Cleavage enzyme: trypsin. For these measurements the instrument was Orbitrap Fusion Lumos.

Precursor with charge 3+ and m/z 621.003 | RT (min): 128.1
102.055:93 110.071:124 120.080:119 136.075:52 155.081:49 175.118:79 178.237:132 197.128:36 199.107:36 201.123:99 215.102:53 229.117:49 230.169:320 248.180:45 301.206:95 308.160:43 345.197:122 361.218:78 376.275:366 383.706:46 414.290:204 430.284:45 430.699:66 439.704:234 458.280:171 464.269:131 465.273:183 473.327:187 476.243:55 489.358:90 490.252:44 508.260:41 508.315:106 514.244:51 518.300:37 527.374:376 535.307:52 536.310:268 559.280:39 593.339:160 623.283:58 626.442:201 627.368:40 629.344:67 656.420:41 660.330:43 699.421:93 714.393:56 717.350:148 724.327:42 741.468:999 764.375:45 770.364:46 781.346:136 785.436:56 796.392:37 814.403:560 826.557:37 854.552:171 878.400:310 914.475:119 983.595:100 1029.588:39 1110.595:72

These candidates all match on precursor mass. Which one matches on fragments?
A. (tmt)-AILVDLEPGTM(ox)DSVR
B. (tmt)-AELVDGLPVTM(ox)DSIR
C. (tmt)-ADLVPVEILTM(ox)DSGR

Result: A, (tmt)-AILVDLEPGTM(ox)DSVR.

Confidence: 99%
Explained peaks: y1 (175.118) | y3 (361.218) | y4 (476.243) | y5 (623.283) | y6 (724.327) | y7 (781.346) | y8 (878.400) | y8 2+ (439.704) | b1 (301.206) | b2 (414.290) | b3 (527.374) | b4 (626.442) | b5 (741.468) | b6 (854.552) | b7 (983.595) | y5-CH4SO (559.280) | y6-CH4SO (660.330) | y7-CH4SO (717.350) | y8-CH4SO (814.403) | y8-H2O 2+ (430.699) | a6 (826.557) | imm(E) (102.055) | whole tag (230.169)